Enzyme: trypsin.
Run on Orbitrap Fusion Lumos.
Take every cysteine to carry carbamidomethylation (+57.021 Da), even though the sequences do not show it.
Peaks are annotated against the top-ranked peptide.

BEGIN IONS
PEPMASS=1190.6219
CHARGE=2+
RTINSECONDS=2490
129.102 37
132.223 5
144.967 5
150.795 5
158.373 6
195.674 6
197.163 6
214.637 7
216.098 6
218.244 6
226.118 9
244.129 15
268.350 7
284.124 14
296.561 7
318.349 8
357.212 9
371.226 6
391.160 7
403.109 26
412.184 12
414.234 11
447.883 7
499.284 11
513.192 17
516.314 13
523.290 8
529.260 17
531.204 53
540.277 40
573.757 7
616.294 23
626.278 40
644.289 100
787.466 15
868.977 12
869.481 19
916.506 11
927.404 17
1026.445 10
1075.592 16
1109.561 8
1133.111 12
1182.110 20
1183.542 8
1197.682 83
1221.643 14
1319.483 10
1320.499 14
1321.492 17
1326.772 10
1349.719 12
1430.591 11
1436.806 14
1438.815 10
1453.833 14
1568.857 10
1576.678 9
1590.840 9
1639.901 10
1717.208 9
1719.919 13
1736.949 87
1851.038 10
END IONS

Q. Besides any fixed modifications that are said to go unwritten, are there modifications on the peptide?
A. Yes. Modification list: deamidation on N2.

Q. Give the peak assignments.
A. 129.102 y1-H2O; 244.129 int DK; 284.124 int PAD; 357.212 int DKI; 371.226 y3-NH3; 403.109 b4; 412.184 int PADQ; 414.234 int GDKI; 499.284 y4-NH3; 513.192 b5-H2O; 516.314 y4; 531.204 b5; 540.277 int PADQK; 616.294 a6; 626.278 b6-H2O; 644.289 b6; 787.466 y7; 868.977 y16^2+; 869.481 y16^2+ isotope; 916.506 y8; 927.404 b9; 1075.592 y20^2+; 1133.111 y21^2+; 1182.110 precursor-NH3^2+; 1197.682 y11; 1436.806 y13-NH3; 1453.833 y13; 1568.857 y14; 1639.901 y15; 1719.919 y16-NH3; 1736.949 y16

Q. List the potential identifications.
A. DN(+0.98)GDKIPADQKPAIESALQQLK, 99%

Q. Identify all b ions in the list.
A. b4, b5, b6 and b9.

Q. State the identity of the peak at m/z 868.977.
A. m/z 868.977 = y16^2+; the last 16 residues (PADQKPAIESALQQLK), charge 2+.